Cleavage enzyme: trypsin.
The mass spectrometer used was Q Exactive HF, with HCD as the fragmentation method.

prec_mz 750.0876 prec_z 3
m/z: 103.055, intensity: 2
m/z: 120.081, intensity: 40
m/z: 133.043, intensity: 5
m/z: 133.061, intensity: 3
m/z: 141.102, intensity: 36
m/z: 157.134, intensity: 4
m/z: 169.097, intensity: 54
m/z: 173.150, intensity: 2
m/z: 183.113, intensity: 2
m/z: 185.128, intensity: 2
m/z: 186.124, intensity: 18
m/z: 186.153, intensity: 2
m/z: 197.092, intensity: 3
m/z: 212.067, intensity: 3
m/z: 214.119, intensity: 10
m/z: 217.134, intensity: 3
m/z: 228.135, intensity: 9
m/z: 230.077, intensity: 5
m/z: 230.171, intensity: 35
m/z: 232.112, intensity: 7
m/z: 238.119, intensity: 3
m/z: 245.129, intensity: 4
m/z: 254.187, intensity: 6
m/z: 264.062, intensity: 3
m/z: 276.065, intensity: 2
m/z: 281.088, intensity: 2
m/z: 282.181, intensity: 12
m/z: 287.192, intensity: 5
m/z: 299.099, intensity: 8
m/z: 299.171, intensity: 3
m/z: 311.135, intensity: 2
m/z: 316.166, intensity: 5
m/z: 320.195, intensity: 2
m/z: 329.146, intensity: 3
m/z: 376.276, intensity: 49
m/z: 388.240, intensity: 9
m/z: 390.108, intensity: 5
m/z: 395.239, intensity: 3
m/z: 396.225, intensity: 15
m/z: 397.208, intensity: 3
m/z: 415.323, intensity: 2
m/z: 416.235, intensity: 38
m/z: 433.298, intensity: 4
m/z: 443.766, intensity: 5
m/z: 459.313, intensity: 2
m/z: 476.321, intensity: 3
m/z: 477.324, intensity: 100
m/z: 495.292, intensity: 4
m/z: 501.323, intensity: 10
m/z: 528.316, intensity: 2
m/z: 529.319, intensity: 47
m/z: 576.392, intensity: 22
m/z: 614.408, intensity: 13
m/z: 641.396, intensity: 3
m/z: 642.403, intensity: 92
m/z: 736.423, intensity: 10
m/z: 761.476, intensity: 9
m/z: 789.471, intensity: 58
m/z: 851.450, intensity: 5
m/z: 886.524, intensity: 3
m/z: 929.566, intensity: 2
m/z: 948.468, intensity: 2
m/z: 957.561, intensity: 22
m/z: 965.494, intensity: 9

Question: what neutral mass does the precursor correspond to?
Applying (m/z − 1.00728) × 3 yields 2247.241 Da.

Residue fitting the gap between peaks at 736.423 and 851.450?
Difference 115.027, in line with aspartate (D) (residue mass 115.027).

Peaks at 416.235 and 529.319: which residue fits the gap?
Observed 113.084, residue mass 113.084, matched to leucine or isoleucine (L/I).

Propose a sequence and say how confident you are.
1. (tmt)-GELLFPAINVNDC(cam)VTK(tmt) | high

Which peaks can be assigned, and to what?
120.081	imm F
133.043	imm C(cam)
141.102	int. PA-CO
157.134	int. AI-CO
169.097	int. PA
185.128	int. AI
186.124	int. NV-CO
214.119	int. NV
217.134	int. FP-CO
228.135	int. IN
230.077	int. ND
230.171	intact tag
245.129	int. FP
276.065	int. DC(cam)
282.181	int. PAI
287.192	b1
299.171	int. AIN
316.166	int. FPA
329.146	int. VND
376.276	y1
388.240	a2
390.108	int. NDC(cam)
396.225	int. PAIN
416.235	b2
459.313	y2-H2O
477.324	y2
495.292	int. PAINV
501.323	a3
529.319	b3
576.392	y3
614.408	a4
642.403	b4
736.423	y4
761.476	a5
789.471	b5
851.450	y5
886.524	b6
929.566	a7
948.468	y6-NH3
957.561	b7
965.494	y6